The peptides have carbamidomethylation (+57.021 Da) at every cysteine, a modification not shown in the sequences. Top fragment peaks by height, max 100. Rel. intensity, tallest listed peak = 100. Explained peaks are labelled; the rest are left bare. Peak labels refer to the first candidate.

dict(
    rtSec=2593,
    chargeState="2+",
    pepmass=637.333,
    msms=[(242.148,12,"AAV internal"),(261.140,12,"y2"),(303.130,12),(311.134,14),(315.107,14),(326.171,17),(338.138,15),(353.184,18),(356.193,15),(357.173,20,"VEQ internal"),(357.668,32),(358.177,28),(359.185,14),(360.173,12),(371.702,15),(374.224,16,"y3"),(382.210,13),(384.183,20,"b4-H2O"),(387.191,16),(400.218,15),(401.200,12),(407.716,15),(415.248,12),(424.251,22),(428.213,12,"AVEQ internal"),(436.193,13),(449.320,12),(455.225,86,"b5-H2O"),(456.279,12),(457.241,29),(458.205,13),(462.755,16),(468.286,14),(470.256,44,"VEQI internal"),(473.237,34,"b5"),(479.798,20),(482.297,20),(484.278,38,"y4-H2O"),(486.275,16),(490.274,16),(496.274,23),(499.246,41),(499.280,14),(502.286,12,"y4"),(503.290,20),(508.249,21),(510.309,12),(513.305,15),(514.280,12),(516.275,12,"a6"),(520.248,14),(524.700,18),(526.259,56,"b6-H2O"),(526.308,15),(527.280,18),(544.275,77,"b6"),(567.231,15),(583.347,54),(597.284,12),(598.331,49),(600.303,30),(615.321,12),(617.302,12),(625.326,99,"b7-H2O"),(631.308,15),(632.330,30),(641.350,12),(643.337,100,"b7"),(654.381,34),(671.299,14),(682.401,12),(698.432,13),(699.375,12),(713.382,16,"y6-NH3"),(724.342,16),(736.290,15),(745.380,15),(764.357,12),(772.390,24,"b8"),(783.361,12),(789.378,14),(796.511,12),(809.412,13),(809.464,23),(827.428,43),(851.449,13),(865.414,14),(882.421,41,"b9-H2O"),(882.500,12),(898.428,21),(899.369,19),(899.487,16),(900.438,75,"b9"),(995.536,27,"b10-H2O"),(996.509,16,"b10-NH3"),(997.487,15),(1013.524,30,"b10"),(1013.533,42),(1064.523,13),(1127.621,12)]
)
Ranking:
- SVNTAAVEQILE [firm, 99%]
Theoretical neutral mass: 1272.6561 Da | Matched intensity: 39% | Bonds covered: 6 of 11 | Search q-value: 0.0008 | Protein match: 1-(5-phosphoribosyl)-5-[(5-phosphoribosylamino)methylideneamino] imidazole-4-carboxamide isomerase (hisA, Q9A230) | Location: 60-71 | Taxon: Caulobacter vibrioides | Precursor neutral mass: 1272.651 Da | Stretches of unproven order: S1-A5, L11-E12

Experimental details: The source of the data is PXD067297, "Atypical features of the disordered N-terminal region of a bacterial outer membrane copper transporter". The sample was prepared from Caulobacter vibrioides NA1000. The sample: strain: NA1000; medium: PYE. The peptides result from digestion with trypsin. The experiment used timsTOF Pro as its mass spectrometer.